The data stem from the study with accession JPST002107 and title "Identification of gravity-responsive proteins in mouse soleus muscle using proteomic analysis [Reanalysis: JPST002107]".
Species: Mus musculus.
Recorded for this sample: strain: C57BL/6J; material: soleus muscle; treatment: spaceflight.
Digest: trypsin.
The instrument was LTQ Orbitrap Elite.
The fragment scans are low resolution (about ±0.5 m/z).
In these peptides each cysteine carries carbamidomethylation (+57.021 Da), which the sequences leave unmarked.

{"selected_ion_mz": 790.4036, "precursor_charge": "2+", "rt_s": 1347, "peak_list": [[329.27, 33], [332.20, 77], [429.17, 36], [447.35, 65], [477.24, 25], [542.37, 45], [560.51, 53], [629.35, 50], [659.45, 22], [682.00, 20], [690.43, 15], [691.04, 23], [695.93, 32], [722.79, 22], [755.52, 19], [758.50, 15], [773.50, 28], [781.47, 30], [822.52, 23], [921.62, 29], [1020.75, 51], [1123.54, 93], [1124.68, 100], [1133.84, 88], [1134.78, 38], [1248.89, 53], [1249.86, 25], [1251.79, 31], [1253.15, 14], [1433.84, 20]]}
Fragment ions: 332.20 [y3] | 447.35 [y4] | 560.51 [y5] | 659.45 [y6] | 822.52 [y7] | 1123.54 [y10] | 1251.79 [y11] | 690.43 [y12++] | 329.27 [b3] | 629.35 [b6] | 758.50 [b7] | 921.62 [b8] | 1020.75 [b9] | 1133.84 [b10] | 1248.89 [b11] | 1433.84 [b13] | 542.37 [y5-H2O] | 781.47 [parent-H2O++] | 1134.78 [b10 iso1] | 1249.86 [b11 iso1]
Proposed sequence: AEKKGDEYVIN(deam)GQK
Probability: 0.98
Other possibilities: none found
PTMs: deamidation on N11
Calculated monoisotopic mass: 1578.7890 Da
Error: +2.3 ppm
Intensity explained: 73%
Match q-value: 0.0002
Source protein: Medium-chain specific acyl-CoA dehydrogenase, mitochondrial (Acadm, P45952)
Protein's organism: Mus musculus
Observed mass: 1578.793 Da
Residues whose order the peaks leave open: A1-E2, G5-D6, G12-Q13